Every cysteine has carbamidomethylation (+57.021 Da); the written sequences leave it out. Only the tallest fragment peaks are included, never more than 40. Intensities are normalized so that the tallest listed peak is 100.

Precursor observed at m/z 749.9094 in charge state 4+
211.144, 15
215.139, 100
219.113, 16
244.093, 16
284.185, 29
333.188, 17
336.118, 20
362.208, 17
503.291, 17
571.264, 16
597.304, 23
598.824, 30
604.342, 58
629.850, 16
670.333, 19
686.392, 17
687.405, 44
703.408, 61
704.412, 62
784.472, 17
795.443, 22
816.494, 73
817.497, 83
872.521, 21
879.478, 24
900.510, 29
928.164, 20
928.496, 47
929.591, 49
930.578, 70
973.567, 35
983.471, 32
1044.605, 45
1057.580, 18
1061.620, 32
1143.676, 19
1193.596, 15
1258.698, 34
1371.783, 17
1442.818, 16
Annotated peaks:
| m/z | ion |
|---|---|
| 215.139 | b2+ |
| 362.208 | b3+ |
| 629.850 | y12++ |
| 686.392 | y13++ |
| 687.405 | y6+ |
| 795.443 | y15++ |
| 872.521 | y8+ |
| 879.478 | b26+++ |
| 900.510 | y17++ |
| 928.164 | y27+++ |
| 928.496 | y27+++ iso1 |
| 973.567 | y9+ |
| 1044.605 | y10+ |
| 1143.676 | y11+ |
| 1258.698 | y12+ |
| 1371.783 | y13+ |
| 1442.818 | y14+ |
Putative peptide: TLFASAGHVGQQPIFALDVATGKPTQLTK [90%]
Formula: C136H218N36O40 | Error: -1.5 ppm | Bonds covered: 13 of 28 | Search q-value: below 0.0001 | Taxon: Myxococcus xanthus
Probable second peptide in the scan: YGDTMLLVTAVSAR, 2+, precursor 748.89. Ions: y3+ 333.188, b3+ 336.118, y5+ 503.291, y6+ 604.342, y7+ 703.408, y8+ 816.494

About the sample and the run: The specimen is from Myxococcus xanthus DK 1622. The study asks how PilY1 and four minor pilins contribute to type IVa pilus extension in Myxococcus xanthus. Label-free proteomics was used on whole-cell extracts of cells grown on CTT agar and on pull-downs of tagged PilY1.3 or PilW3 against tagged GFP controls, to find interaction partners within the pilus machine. Experimental condition: strain: DK1622 derivative. The peptides come from proteins digested with trypsin. Instrument of acquisition: Q Exactive.